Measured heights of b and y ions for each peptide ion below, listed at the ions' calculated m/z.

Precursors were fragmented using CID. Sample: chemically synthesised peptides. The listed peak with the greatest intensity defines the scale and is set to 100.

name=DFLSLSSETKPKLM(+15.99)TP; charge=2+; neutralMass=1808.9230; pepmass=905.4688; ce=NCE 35
#Mass	Abund	label
1593.819	0.6	b14
1547.835	2.3	y14
1446.784	2.0	b13
1434.751	4.3	y13
1347.719	3.7	y12
1333.700	12.6	b12
1234.635	51.6	y11
1147.603	17.5	y10
1108.552	11.3	b10
1060.571	9.6	y9
980.457	7.8	b9
931.528	12.4	y8
879.409	18.0	b8
847.955	100.0	y15²⁺
847.937	100.0	b15²⁺
830.480	23.8	y7
797.413	17.9	b14²⁺
774.421	18.2	y14²⁺
717.879	20.3	y13²⁺
702.385	50.3	y6
674.363	8.2	y12²⁺
667.354	1.2	b12²⁺
663.335	4.7	b6
617.821	14.3	y11²⁺
605.333	3.7	y5
603.306	5.2	b11²⁺
576.303	13.3	b5
574.305	4.0	y10²⁺
466.268	1.7	y8²⁺
463.219	13.3	b4
376.187	4.4	b3
364.154	1.6	y3
263.103	2.7	b2
$$$$

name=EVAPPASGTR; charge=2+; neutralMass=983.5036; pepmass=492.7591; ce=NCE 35
#Mass	Abund	label
810.399	0.7	b9
756.400	9.5	y8
709.352	0.2	b8
685.363	16.0	y7
652.330	0.4	b7
588.310	10.0	y6
565.298	0.6	b6
428.238	0.4	y9²⁺
420.220	8.7	y4
397.208	0.9	b4
378.704	18.7	y8²⁺
343.185	100.0	y7²⁺
333.188	8.5	y3
300.155	3.4	b3
294.659	0.9	y6²⁺
276.167	0.7	y2
246.132	0.1	y5²⁺
229.118	3.2	b2
175.119	1.7	y1
$$$$

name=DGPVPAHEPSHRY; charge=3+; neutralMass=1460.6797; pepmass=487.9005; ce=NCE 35
#Mass	Abund	label
1093.517	0.1	y9
996.465	0.1	y8
987.453	0.1	b10
925.427	0.1	y7
803.368	0.9	b8
788.369	0.8	y6
674.326	0.7	b7
673.834	0.3	y12²⁺
659.326	2.2	y5
645.323	20.0	y11²⁺
640.810	1.5	b12²⁺
596.797	11.4	y10²⁺
562.760	1.6	b11²⁺
562.273	1.0	y4
547.262	100.0	y9²⁺
498.736	2.0	y8²⁺
475.241	5.5	y3
466.230	18.9	b5
463.217	16.1	y7²⁺
402.188	0.4	b8²⁺
394.688	1.6	y6²⁺
369.177	8.5	b4
338.182	1.1	y2
330.167	3.3	y5²⁺
281.640	0.4	y4²⁺
270.108	3.5	b3
238.124	0.1	y3²⁺
182.081	0.8	y1
173.056	0.7	b2
$$$$

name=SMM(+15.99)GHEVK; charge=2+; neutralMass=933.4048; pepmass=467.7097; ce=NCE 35
#Mass	Abund	label
847.380	2.1	y7
788.307	29.4	b7
716.340	63.1	y6
689.238	55.9	b6
569.304	100.0	y5
560.196	9.7	b5
512.283	5.6	y4
424.194	14.6	y7²⁺
423.137	11.7	b4
375.224	9.8	y3
366.115	12.7	b3
358.673	50.9	y6²⁺
246.181	40.5	y2
219.080	10.9	b2
147.113	5.4	y1
$$$$

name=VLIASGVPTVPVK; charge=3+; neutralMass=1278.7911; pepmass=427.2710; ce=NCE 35
#Mass	Abund	label
937.572	0.2	b10
883.525	0.2	y9
838.503	0.1	b9
796.493	0.1	y8
739.471	0.2	y7
640.403	49.6	y6
590.869	0.2	y12²⁺
543.350	2.8	y5
541.334	64.4	b6
534.327	15.1	y11²⁺
484.313	3.8	b5
477.785	2.0	y10²⁺
442.302	1.5	y4
442.266	1.5	y9²⁺
398.750	2.8	y8²⁺
397.281	9.8	b4
370.239	1.8	y7²⁺
343.234	9.9	y3
326.244	19.7	b3
320.705	80.2	y6²⁺
272.179	1.3	y5²⁺
246.181	0.7	y2
213.160	100.0	b2
172.121	0.1	y3²⁺
147.113	1.4	y1
$$$$

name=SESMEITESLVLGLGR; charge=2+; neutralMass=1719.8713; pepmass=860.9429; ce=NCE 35
#Mass	Abund	label
1546.767	3.3	b15
1504.804	2.8	y14
1489.745	32.8	b14
1417.772	2.8	y13
1376.661	9.1	b13
1319.640	46.8	b12
1286.731	18.0	y12
1206.556	49.9	b11
1157.689	39.3	y11
1107.487	35.2	b10
1044.605	100.0	y10
994.403	27.1	b9
943.557	38.9	y9
907.371	14.7	b8
817.427	3.3	y15²⁺
814.515	72.5	y8
778.329	13.6	b7
752.906	9.6	y14²⁺
727.482	54.7	y7
709.390	3.7	y13²⁺
677.281	18.5	b6
643.869	1.7	y12²⁺
614.398	86.7	y6
579.348	0.5	y11²⁺
564.197	9.0	b5
522.806	0.9	y10²⁺
515.330	83.5	y5
472.282	0.7	y9²⁺
435.154	1.4	b4
402.246	51.2	y4
345.224	6.2	y3
304.114	1.6	b3
$$$$